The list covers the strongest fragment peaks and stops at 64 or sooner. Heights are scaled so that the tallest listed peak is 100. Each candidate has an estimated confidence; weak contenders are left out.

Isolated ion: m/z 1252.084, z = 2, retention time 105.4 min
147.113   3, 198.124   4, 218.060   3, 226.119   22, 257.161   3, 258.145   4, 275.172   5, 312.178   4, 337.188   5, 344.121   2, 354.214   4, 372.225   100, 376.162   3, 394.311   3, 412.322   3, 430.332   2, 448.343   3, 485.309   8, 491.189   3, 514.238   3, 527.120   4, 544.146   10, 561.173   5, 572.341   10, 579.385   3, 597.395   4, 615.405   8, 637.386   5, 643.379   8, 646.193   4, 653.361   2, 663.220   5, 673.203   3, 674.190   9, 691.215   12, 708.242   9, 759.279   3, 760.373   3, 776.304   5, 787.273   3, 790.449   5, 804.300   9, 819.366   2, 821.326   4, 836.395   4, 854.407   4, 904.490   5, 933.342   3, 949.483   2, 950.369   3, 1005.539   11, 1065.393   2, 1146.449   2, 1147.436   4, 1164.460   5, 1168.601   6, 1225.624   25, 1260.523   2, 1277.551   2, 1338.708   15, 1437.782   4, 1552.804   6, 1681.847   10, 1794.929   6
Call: GC[Carbamidomethyl]DNNFIEDVLGYTNFASIPQK with an M+1 precursor
Assignment confidence: 90%
Could also be: none in contention
PTMs: carbamidomethylation on C2
Elemental formula: C110H164N28O37S
Matched intensity: 78%
Bond coverage: 18 of 21
Protein's organism: Homo sapiens
Precursor neutral mass: 2502.153 Da (M+1 peak)
Ions assigned: {"y(1)": 147.113, "internal PQ-CO": 198.124, "b(2)": 218.060, "internal PQ": 226.119, "y(2)-H2O": 257.161, "y(2)-NH3": 258.145, "y(2)": 275.172, "internal DNN": 344.121, "y(3)-H2O": 354.214, "y(3)": 372.225, "internal NNF": 376.162, "y(4)": 485.309, "internal DNNF": 491.189, "b(5)-NH3": 544.146, "b(5)": 561.173, "y(5)": 572.341, "y(6)": 643.379, "b(6)-NH3": 691.215, "b(6)": 708.242, "y(7)": 790.449, "b(7)-NH3": 804.300, "b(7)": 821.326, "y(8)": 904.490, "b(8)-NH3": 933.342, "b(8)": 950.369, "y(9)": 1005.539, "b(9)": 1065.393, "b(10)-H2O": 1146.449, "b(10)-NH3": 1147.436, "b(10)": 1164.460, "y(10)": 1168.601, "y(11)": 1225.624, "b(11)-NH3": 1260.523, "b(11)": 1277.551, "y(12)": 1338.708, "y(13)": 1437.782, "y(14)": 1552.804, "y(15)": 1681.847, "y(16)": 1794.929}

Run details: The sample was sourced from Homo sapiens. Experimental condition: material: bladder tissue; method: LC-MS/MS, Q Exactive HF. Digestion: trypsin. Ions fragmented via HCD.